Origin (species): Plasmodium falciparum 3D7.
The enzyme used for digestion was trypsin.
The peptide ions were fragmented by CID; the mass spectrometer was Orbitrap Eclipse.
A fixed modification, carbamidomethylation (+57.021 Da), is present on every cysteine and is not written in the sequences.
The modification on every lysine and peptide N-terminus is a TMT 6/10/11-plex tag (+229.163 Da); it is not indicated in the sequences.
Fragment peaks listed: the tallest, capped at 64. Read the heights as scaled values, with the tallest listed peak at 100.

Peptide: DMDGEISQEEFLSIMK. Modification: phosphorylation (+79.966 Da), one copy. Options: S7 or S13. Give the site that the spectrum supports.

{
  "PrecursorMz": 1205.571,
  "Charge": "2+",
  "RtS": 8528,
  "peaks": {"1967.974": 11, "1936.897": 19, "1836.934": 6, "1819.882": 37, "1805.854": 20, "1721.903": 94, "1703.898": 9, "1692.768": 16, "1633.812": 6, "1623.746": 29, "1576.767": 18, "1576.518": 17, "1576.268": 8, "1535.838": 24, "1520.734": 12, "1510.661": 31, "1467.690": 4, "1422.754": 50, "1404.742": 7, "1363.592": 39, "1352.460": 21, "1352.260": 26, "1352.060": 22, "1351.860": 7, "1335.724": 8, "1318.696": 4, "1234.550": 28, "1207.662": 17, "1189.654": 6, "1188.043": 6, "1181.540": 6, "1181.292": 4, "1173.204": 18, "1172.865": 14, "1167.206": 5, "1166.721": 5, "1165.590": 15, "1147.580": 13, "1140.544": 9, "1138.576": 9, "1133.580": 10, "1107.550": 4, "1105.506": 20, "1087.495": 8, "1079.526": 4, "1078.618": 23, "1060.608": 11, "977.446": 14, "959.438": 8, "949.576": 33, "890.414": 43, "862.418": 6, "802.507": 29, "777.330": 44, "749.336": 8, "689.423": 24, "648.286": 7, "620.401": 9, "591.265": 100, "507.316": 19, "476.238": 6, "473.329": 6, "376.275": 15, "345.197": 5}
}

It sits on S13: DMDGEISQEEFLS(+79.97)IMK. Putting the modification on S13 matches b10 at 1363.592, b11 at 1510.661 and b12 at 1623.746; putting it on S7 does not.

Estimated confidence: confident
What each peak is:
* 345.197 = b1
* 376.275 = y1
* 476.238 = b2
* 507.316 = y2
* 591.265 = b3
* 620.401 = y3
* 648.286 = b4
* 689.423 = y4-H3PO4
* 749.336 = a5
* 777.330 = b5
* 802.507 = y5-H3PO4
* 862.418 = a6
* 890.414 = b6
* 949.576 = y6-H3PO4
* 959.438 = b7-H2O
* 977.446 = b7
* 1078.618 = y7-H3PO4
* 1087.495 = b8-H2O
* 1105.506 = b8
* 1207.662 = y8-H3PO4
* 1234.550 = b9
* 1335.724 = y9-H3PO4
* 1363.592 = b10
* 1422.754 = y10-H3PO4
* 1510.661 = b11
* 1520.734 = y10
* 1535.838 = y11-H3PO4
* 1623.746 = b12
* 1633.812 = y11
* 1692.768 = b13-H3PO4
* 1721.903 = y13-H3PO4
* 1805.854 = b14-H3PO4
* 1819.882 = y13
* 1836.934 = y14-H3PO4
* 1936.897 = b15-H3PO4
* 1967.974 = y15-H3PO4